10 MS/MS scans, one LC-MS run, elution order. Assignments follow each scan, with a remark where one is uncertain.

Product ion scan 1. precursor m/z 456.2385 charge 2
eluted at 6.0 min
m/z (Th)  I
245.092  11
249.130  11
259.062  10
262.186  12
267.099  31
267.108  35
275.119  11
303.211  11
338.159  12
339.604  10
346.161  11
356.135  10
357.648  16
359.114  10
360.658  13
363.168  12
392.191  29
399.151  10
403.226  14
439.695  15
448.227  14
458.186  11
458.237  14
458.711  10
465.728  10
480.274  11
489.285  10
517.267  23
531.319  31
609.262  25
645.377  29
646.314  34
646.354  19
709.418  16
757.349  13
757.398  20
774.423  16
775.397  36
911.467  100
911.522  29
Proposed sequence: HENLDRK
P(correct): 98%
Next best: none found
Bond coverage: 4 of 6
Source protein: DUF465 domain-containing protein (CCNA_03400, A0A0H3CD62)
Protein positions: 14-20
Precursor neutral mass: 910.462 Da
Residues the ladder does not order: L4-D5, R6-K7
Annotated peaks: 267.108 b2, 303.211 y2, 531.319 y4, 609.262 b5, 645.377 y5, 757.398 y6-NH3, 774.423 y6, 911.467 p

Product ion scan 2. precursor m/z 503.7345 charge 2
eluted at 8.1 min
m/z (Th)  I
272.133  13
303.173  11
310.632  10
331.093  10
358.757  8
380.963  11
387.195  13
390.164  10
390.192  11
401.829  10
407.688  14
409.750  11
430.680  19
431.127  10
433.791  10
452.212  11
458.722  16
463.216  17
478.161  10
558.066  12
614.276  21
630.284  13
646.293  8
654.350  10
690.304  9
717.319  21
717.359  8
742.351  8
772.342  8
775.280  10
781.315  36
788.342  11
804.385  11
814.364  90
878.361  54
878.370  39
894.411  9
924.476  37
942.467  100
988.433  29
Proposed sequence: KPSGEDM(ox)AR
P(correct): 90%
Next best: none found
Bond coverage: 3 of 8
Source protein: TonB1 protein (tonB1, A0A0H3C912)
Protein positions: 155-163
Precursor neutral mass: 1005.454 Da
Residues the ladder does not order: S3-D6, M7-R9
Annotated peaks: 430.680 y8-H2O^2+, 614.276 b6, 630.284 y6-CH4SO, 717.319 y7-CH4SO, 781.315 y7, 814.364 y8-CH4SO, 878.370 y8

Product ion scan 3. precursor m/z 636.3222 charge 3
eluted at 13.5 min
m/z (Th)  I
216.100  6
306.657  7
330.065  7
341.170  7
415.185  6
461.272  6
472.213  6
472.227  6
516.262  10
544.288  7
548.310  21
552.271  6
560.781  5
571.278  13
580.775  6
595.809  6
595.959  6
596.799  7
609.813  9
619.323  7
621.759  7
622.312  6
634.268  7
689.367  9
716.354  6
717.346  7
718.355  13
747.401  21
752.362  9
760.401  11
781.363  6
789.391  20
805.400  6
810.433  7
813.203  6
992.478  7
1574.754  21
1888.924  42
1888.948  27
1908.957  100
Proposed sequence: RGEVTSSAKDEQASGAVSK
P(correct): 90%
Next best: none found
Bond coverage: 7 of 18
Source protein: Pilus assembly protein CpaD (cpaD, A0A0H3CB87)
Protein positions: 204-222
Precursor neutral mass: 1905.945 Da
Residues the ladder does not order: R1-S7, A8-D10, Q12-A13, V17-K19
Annotated peaks: 216.100 internal ASG, 306.657 b6-H2O^2+, 461.272 y5, 516.262 b10^2+, 548.310 y6, 580.775 b11^2+, 595.809 y12^2+, 717.346 b7, 747.401 y8, 752.362 b15^2+, 1574.754 b16

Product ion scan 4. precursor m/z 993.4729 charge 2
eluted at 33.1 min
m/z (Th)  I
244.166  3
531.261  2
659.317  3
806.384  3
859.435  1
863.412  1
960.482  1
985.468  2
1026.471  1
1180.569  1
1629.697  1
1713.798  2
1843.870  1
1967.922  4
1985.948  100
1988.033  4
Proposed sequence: AAMKEQFGYTNEMQIPK
P(correct): 90%
Next best: none found
Bond coverage: 9 of 16
Source protein: Large ribosomal subunit protein uL5 (rplE, B8H4E6)
Protein positions: 20-36
Precursor neutral mass: 1984.931 Da
Residues the ladder does not order: M3-E5, N11-Q14, P16-K17
Annotated peaks: 244.166 y2, 531.261 b5, 659.317 b6, 806.384 b7, 859.435 y7, 863.412 b8, 960.482 y8, 1026.471 b9, 1180.569 y10, 1629.697 b14, 1843.870 y15, 1985.948 p

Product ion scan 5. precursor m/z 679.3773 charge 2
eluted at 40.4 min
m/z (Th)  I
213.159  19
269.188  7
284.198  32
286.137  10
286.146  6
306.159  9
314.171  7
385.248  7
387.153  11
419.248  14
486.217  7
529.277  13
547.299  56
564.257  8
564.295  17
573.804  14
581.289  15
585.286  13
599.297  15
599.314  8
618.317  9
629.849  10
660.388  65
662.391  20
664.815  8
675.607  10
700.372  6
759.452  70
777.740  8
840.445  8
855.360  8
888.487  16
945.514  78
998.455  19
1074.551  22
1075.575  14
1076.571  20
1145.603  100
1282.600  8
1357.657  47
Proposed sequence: VIAEGEVLQLMR
P(correct): 99%
Next best: none found
Bond coverage: 10 of 11
Source protein: Octaprenyl diphosphate synthase (CCNA_02198, A0A0H3C986)
Protein positions: 153-164
Precursor neutral mass: 1356.740 Da
Residues the ladder does not order: M11-R12
Annotated peaks: 213.159 b2, 284.198 b3, 286.137 internal GEV, 306.159 y2, 314.171 internal IAE, 387.153 internal AEGE, 419.248 y3, 529.277 y9-NH3^2+, 547.299 y4, 564.295 y10-H2O^2+, 581.289 b6-H2O, 599.297 b6, 629.849 y11^2+, 660.388 y5, 759.452 y6, 888.487 y7, 945.514 y8, 1074.551 y9, 1145.603 y10

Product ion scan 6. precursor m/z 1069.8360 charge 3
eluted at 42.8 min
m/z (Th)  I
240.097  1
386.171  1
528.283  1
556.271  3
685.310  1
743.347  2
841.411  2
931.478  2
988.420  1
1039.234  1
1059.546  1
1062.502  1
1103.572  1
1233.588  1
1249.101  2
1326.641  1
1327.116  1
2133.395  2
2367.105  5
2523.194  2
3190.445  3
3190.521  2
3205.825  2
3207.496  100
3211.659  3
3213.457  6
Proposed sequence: AGEQGLEGVDFVQADAQTHDFGAGFDAIVSR
P(correct): 60%
Next best: none found
Precursor neutral mass: 3206.486 Da
Annotated peaks: 240.097 b3-H2O, 386.171 b4, 556.271 b6, 685.310 b7, 841.411 b9, 1233.588 y23^2+, 1326.641 y25^2+, 2367.105 y22, 2523.194 y24, 3207.496 p

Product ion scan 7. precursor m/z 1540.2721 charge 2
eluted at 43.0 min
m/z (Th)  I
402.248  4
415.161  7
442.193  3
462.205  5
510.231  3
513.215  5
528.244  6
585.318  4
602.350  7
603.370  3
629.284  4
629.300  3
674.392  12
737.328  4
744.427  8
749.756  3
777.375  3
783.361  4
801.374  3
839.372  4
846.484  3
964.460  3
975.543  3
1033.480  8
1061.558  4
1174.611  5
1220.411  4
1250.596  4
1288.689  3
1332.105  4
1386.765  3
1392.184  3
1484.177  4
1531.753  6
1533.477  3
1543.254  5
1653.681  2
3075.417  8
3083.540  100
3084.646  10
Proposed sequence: NDGQITATSYEANATGVVLNSGATAASILNR
P(correct): 90%
Next best: none found
Bond coverage: 9 of 30
Source protein: Autotransporter protein (CCNA_00290, A0A0H3C5K7)
Protein positions: 383-413
Precursor neutral mass: 3078.530 Da
Residues the ladder does not order: N1-Q4, A7-T8, S9-V17, V18-L19, N20-T24, S27-I28, L29-R31
Annotated peaks: 402.248 y3, 415.161 b4, 510.231 b5-H2O, 528.244 b5, 602.350 y5, 629.284 b6, 744.427 y7, 783.361 b8-H2O, 801.374 b8, 1174.611 y12, 1386.765 y14, 1531.753 p-NH3^2+

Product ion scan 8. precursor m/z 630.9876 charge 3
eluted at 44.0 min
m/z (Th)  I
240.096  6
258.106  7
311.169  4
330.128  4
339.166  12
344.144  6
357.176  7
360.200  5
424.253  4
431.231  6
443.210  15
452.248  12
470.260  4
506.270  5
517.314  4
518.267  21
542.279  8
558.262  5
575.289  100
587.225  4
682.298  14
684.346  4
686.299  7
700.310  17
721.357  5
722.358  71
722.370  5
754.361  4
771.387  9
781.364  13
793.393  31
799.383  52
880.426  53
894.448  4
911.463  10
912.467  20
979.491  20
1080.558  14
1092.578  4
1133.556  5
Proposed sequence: EQVIDDVIVSAFGSAGQR
P(correct): 99%
Next best: none found
Bond coverage: 13 of 17
Source protein: Bifunctional protein PutA (putA, A0A0H3C5Q1)
Protein positions: 805-822
Precursor neutral mass: 1889.941 Da
Residues the ladder does not order: E1-Q2, G16-R18
Annotated peaks: 240.096 b2-H2O, 258.106 b2, 330.128 internal DDV, 339.166 b3-H2O, 344.144 internal IDD, 357.176 b3, 360.200 y3, 431.231 y4, 443.210 internal VIDD, 452.248 b4-H2O, 470.260 b4, 518.267 y5, 558.262 y6-NH3, 575.289 y6, 682.298 b6-H2O, 700.310 b6, 722.358 y7, 771.387 a7, 781.364 b7-H2O, 793.393 y8, 799.383 b7, 880.426 y9, 894.448 b8-H2O, 912.467 b8, 979.491 y10, 1080.558 b10-H2O, 1092.578 y11

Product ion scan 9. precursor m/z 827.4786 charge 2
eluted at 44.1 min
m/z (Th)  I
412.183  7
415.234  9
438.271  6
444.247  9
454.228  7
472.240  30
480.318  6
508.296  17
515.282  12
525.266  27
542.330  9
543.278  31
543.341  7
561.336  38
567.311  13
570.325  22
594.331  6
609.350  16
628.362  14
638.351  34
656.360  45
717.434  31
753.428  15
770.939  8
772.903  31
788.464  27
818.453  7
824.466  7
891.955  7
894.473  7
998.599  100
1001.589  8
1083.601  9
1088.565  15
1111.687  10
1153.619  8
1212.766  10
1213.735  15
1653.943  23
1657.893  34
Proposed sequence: IAAGETLPLAGVPFAVK
P(correct): 90%
Next best: none found
Bond coverage: 6 of 16
Source protein: Allophanate hydrolase (CCNA_01906, A0A0H3CAL6)
Protein positions: 63-79
Precursor neutral mass: 1652.943 Da
Residues the ladder does not order: A2-T6, P8-L9, G11-V12, P13-K17
Annotated peaks: 415.234 internal VPFA, 438.271 internal PLAGV, 515.282 a6, 525.266 b6-H2O, 543.278 b6, 561.336 y5, 628.362 a7, 638.351 b7-H2O, 656.360 b7, 717.434 y7, 770.939 y16^2+, 788.464 y8, 998.599 y10, 1111.687 y11

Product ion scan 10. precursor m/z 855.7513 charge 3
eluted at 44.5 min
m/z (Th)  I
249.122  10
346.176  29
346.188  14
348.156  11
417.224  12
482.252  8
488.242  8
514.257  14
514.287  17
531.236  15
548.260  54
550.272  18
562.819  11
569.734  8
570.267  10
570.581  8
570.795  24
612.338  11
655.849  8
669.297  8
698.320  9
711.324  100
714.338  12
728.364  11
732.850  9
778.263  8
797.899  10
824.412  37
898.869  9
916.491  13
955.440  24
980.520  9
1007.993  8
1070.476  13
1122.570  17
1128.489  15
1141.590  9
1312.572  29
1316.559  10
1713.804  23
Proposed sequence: TILGEQGAEQLLGQGDMLYMAGGGR
P(correct): 90%
Next best: none found
Bond coverage: 9 of 24
Source protein: DNA translocase FtsK (ftsK, Q9A262)
Protein positions: 675-699
Precursor neutral mass: 2564.232 Da
Residues the ladder does not order: T1-E5, Q6-L12, G13-G15, G22-R25
Annotated peaks: 346.188 y4, 417.224 y5, 514.287 b5, 531.236 y6-NH3, 548.260 y6, 711.324 y7, 824.412 y8, 955.440 y9, 1070.476 y10, 1122.570 b11-H2O, 1312.572 y13

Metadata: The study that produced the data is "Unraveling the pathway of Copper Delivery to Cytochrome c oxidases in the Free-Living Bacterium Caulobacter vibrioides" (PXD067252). Organism(s): Caulobacter vibrioides NA1000. Experimental condition: strain: NA1000; material: whole cells. The sample was digested using trypsin. Run on timsTOF Pro.